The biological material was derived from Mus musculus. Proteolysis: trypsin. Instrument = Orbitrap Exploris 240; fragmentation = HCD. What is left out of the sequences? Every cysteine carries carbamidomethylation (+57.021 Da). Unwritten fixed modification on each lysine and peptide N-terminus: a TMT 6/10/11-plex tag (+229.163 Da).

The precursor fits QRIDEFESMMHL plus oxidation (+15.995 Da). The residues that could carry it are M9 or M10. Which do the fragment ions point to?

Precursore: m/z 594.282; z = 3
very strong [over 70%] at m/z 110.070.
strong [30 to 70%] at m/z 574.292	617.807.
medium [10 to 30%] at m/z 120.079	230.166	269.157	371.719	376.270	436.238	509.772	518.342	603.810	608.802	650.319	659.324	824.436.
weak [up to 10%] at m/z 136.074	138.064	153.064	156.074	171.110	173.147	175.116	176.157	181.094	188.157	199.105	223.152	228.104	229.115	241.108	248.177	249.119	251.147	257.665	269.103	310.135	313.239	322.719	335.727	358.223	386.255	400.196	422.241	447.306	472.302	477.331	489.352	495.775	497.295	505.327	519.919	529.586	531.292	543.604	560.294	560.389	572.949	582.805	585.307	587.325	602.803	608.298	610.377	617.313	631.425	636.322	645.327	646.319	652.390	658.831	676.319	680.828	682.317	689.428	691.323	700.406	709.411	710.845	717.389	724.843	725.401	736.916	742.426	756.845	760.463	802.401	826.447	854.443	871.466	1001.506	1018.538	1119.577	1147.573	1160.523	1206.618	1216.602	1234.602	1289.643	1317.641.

Site: M9. Peptide: QRIDEFESM(+15.99)MHL. Ion evidence (y3 at 400.196 and b9^2 at 691.323) fits M9, not M10.

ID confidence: 98%
Marked peaks: {"imm. H": 110.070, "imm. F": 120.079, "int(ID)": 229.115, "cleaved tag": 230.166, "int(MH-CO)": 241.108, "y2-H2O": 251.147, "b2^2": 257.665, "int(MH)": 269.103, "y2": 269.157, "b1": 358.223, "b4^2": 371.719, "y3": 400.196, "b5^2": 436.238, "b2-NH3": 497.295, "b6^2": 509.772, "parent-CH4SO^3": 572.949, "b7^2": 574.292, "b8-H2O^2": 608.802, "b3-NH3": 610.377, "b8^2": 617.807, "b9-H2O^2": 682.317, "b9^2": 691.323, "b4-NH3": 725.401, "b4": 742.426, "b10^2": 756.845, "b5-NH3": 854.443, "b5": 871.466, "b6-NH3": 1001.506, "b6": 1018.538, "a7": 1119.577, "b7": 1147.573, "a8": 1206.618, "b8-H2O": 1216.602, "b8": 1234.602, "b9-CH4SO": 1317.641}